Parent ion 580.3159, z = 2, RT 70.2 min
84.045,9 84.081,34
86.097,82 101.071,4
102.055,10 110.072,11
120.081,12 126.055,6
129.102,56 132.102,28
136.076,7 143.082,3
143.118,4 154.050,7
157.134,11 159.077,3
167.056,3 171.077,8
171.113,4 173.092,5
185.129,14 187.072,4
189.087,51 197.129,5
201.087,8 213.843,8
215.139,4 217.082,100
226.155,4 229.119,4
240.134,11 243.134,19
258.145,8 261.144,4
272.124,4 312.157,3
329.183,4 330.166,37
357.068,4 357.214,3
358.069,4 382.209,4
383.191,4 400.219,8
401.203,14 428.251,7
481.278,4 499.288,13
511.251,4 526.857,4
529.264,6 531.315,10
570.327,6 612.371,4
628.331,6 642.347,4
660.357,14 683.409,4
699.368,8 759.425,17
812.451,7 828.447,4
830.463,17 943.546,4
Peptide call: SELAVEKAAEL (99%)
Mods: none; Elemental formula: C50H86N12O19; Precursor mass error: +3.5 ppm; Bond coverage: 8 of 10; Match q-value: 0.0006; Neutral mass: 1158.617 Da; Order not shown by the fragments: S1-E2, K7-A8
Peak annotations:
132.102	y1
261.144	y2
531.315	y5
660.357	y6
759.425	y7
830.463	y8
943.546	y9
217.082	b2
330.166	b3
401.203	b4
828.447	b8
243.134	y2-18
642.347	y6-18
812.451	y8-18
312.157	b3-18
383.191	b4-18
189.087	a2
143.082	internal-AA
143.118	internal-AV-28
157.134	internal-LA-28
171.113	internal-AV
173.092	internal-AE-28
185.129	internal-LA
201.087	internal-AE
229.119	internal-VE
240.134	internal-EK-18
258.145	internal-EK
272.124	internal-AAE
329.183	internal-EKA
357.214	internal-VEK
400.219	internal-EKAA
428.251	internal-AVEK
84.045	Imm-E-18
84.081	Imm-K-17
86.097	Imm-L/I
102.055	Imm-E

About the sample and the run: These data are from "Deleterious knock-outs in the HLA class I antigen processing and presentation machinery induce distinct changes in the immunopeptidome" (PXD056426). Sample species: Homo sapiens. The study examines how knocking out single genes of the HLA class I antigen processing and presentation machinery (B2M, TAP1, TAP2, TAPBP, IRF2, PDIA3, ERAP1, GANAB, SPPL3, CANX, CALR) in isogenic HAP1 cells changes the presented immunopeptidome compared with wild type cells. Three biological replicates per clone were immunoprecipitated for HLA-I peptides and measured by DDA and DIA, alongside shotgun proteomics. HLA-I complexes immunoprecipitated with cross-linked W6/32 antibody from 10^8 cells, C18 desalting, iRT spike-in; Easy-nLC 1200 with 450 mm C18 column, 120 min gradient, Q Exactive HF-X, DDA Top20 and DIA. Sample conditions: strain: HAP1; material: cultured cells; extract: HLA class I immunopeptides (W6/32 immunoprecipitation). These peptides were analyzed without prior protease digestion. How were the ions fragmented? By HCD.